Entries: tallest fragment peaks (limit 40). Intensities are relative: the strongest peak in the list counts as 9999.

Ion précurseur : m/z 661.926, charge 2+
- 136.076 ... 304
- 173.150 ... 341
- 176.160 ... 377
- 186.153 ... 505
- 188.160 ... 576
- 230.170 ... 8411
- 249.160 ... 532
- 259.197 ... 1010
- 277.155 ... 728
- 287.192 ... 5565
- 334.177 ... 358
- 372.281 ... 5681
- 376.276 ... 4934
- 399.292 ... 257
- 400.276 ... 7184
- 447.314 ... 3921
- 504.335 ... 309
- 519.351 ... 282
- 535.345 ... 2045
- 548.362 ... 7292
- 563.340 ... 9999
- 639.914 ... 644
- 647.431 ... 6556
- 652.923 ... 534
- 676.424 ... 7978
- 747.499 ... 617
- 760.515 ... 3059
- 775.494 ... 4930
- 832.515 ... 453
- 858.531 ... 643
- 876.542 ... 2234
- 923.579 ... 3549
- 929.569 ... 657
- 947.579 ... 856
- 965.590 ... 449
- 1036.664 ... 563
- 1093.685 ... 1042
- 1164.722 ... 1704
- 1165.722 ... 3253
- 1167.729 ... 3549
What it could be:
  (tmt)-GIYIVTAK(tmt) (99%)
Molecular formula: C57[13C]8H109N11[15N]2O15; Source protein: Bent, isoform F (bt, D1YSG0); Residues: 3864-3871; Precursor neutral mass: 1321.837 Da; Order taken from the database: none
Interpreted peaks: 563.340 (b3); 230.170 (tag ion); 676.424 (b4); 548.362 (y3); 400.276 (b2); 647.431 (y4); 372.281 (a2); 287.192 (b1); 376.276 (y1); 775.494 (b5); 447.314 (y2); 923.579 (y6); 760.515 (y5); 876.542 (b6); 535.345 (a3); 259.197 (a1); 947.579 (b7); 277.155 (int IY); 929.569 (b7-H2O); 858.531 (b6-H2O); 747.499 (a5); 1036.664 (y7); 652.923 (prec-H2O++); 249.160 (int IY-CO); 136.076 (imm. Y)

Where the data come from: Organism: Drosophila melanogaster. The sample: run type: fraction series; strain: w1118; material: thorax (skeletal muscle), male; mixed conditions: age 1 week and 8 weeks; fraction: 12. The proteins were cleaved with trypsin. How were the spectra acquired? On Orbitrap Fusion, using HCD.